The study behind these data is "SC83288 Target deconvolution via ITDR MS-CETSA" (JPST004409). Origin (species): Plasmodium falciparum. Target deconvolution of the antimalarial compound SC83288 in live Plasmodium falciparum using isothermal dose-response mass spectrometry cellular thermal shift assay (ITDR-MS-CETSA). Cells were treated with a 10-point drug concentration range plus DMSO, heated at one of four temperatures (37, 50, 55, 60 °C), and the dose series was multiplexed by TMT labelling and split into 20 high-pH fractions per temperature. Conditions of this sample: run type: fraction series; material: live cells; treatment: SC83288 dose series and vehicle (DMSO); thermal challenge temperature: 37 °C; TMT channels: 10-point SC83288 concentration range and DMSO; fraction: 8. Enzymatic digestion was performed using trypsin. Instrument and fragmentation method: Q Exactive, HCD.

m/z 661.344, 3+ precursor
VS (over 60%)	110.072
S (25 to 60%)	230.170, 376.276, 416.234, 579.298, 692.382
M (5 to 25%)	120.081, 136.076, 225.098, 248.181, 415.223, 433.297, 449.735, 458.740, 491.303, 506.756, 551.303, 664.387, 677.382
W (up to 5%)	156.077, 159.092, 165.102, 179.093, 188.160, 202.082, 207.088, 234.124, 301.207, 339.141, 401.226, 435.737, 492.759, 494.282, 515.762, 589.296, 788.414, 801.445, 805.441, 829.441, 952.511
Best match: (+229.16)-AN(+0.98)YLHSNFQWDK(+229.16) (confidence 99%)
Modified residues: a TMT 6/10/11-plex tag on the N-terminus, deamidation on N2 and a TMT 6/10/11-plex tag on K12
Molecular formula: C86[13C]8H134N20[15N]2O25
Protein match: Elongation factor 2 (Q9NDT2)
Neutral mass: 1981.010 Da
Peaks accounted for: 376.276 y1; 491.303 y2; 677.382 y3; 805.441 y4; 952.511 y5; 301.207 b1; 416.234 b2; 579.298 b3; 692.382 b4; 829.441 b5; 415.223 b5^2+; 458.740 b6^2+; 515.762 b7^2+; 589.296 b8^2+; 788.414 y4-NH3; 449.735 b6-H2O^2+; 506.756 b7-H2O^2+; 551.303 a3; 664.387 a4; 801.445 a5; 202.082 int. SN; 207.088 int. HS-H2O; 225.098 int. HS; 339.141 int. HSN; 110.072 imm H; 120.081 imm F; 136.076 imm Y; 159.092 imm W; 230.170 tag ion